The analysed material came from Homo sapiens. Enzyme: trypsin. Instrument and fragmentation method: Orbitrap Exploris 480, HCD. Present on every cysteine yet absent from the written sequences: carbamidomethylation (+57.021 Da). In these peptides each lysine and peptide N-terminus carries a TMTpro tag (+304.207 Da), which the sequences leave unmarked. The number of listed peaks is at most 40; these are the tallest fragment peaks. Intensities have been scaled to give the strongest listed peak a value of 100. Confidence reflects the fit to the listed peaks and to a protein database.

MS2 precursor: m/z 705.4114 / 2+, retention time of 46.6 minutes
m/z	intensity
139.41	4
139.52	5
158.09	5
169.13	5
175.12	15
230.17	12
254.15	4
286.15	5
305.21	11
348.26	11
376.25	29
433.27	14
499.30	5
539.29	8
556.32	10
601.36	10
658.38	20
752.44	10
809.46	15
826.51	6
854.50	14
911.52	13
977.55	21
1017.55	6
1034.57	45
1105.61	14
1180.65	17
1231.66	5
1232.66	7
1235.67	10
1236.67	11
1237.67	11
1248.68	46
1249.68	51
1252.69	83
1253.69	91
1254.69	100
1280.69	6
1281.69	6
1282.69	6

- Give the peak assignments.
  158.09 y1-NH3, 175.12 y1, 254.15 GPV internal, 286.15 y3-NH3, 305.21 cleaved tag, 348.26 a1, 376.25 b1, 433.27 b2, 499.30 y5, 539.29 y6-NH3, 556.32 y6, 601.36 b4, 658.38 b5, 752.44 y8, 809.46 y9, 826.51 a7, 854.50 b7, 911.52 b8, 977.55 y11, 1017.55 y12-NH3, 1034.57 y12

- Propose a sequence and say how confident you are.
  - AGPAGPVGPVGAR, probability 99%

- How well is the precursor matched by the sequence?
  With a calculated m/z of 705.4128, the error comes to -2.0 ppm.